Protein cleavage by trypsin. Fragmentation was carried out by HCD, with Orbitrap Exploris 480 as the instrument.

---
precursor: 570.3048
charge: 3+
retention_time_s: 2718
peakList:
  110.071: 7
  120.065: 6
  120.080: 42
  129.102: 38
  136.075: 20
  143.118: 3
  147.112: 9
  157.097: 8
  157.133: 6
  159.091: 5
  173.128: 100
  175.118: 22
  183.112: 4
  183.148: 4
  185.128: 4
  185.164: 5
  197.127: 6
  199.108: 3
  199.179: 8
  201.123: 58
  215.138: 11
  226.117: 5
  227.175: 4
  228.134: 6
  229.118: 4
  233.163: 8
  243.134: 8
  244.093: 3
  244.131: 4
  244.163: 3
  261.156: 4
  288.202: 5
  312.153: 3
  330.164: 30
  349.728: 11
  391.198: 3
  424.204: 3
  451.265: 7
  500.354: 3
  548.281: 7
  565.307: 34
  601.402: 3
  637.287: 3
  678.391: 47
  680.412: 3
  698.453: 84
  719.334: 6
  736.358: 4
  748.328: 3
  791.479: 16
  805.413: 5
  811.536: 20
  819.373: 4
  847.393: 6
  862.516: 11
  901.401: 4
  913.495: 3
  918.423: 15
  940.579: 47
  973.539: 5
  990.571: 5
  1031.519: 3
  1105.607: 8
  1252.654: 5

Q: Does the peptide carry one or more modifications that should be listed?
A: No modifications to list.

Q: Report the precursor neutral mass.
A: 1707.893 Da, calculated as (m/z − 1.00728) × 3.

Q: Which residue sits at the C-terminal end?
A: R = arginine.

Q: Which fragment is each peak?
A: y1 +R at 175.118 | y2 +I at 288.202 | y3 +Y at 451.265 | y4 +N at 565.307 | y5 +I at 678.391 | y6 +I at 791.479 | y7 +A at 862.516 | y8 +Q at 990.571 | y9 +D at 1105.607 | y10 +F at 1252.654 | y14^2 at 805.413 | b2 +VG at 157.097 | b7 at 719.334 | b8 +Q at 847.393 | b8^2 at 424.204 | b9 +A at 918.423 | b10 +I at 1031.519 | y4-17 at 548.281 | y8-17 at 973.539 | b9-17 at 901.401 | a2 at 129.102 | internal-DKF at 391.198 | imm. F at 120.080 | imm. Y at 136.075

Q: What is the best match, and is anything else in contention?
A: VGGDKFDQAIINYIR
Confidence in the match: almost certain, 99%